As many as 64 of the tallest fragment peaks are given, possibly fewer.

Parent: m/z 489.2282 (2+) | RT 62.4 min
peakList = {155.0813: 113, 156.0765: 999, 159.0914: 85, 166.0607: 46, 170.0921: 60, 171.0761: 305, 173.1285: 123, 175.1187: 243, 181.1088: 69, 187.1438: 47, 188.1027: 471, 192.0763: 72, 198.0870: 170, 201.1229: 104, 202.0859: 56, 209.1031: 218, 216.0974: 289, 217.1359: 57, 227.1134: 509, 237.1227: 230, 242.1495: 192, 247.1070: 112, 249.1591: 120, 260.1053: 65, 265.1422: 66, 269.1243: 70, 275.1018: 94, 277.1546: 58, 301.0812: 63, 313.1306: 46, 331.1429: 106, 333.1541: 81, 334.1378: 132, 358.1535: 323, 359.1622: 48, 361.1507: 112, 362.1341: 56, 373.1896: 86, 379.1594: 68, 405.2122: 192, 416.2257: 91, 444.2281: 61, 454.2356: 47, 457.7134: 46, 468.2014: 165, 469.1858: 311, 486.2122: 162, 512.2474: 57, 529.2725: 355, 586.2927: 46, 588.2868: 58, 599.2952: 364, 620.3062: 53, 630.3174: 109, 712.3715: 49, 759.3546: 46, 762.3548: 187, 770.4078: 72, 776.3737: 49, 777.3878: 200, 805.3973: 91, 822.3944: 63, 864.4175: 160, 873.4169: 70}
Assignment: NTYLQMAH
Confidence: almost certain, 99%
Mods: none
Chemical formula: C42H64N12O13S
Theoretical neutral mass: 976.4437 Da
Precursor mass error: -1.8 ppm
Matched intensity: 58%
Bond coverage: 6 of 7
Observed mass: 976.442 Da
Specificity: one end was not made by the enzyme
Order not fixed by the main ion series: N1-T2
Fragment assignments: 156.0765 -> y1+ | 188.1027 -> a2+ | 198.0870 -> b2-H2O+ | 209.1031 -> y2-H2O+ | 216.0974 -> b2+ | 227.1134 -> y2+ | 242.1495 -> int LQ | 249.1591 -> int YL-CO | 260.1053 -> int QM | 277.1546 -> int YL | 331.1429 -> int QMA | 358.1535 -> y3+ | 361.1507 -> b3-H2O+ | 362.1341 -> b3-NH3+ | 373.1896 -> int LQM | 379.1594 -> b3+ | 405.2122 -> int YLQ | 444.2281 -> int LQMA | 468.2014 -> y4-H2O+ | 469.1858 -> y4-NH3+ | 486.2122 -> y4+ | 599.2952 -> y5+ | 620.3062 -> b5+ | 762.3548 -> y6+

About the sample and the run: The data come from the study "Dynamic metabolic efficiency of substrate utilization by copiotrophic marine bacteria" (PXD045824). The study's record names Alteromonas macleodii and Ruegeria pomeroyi DSS-3. Sample details: strain: DSS-3; material: cells; medium: acetate. Cleavage enzyme: trypsin. What were the spectra measured on? Orbitrap Fusion.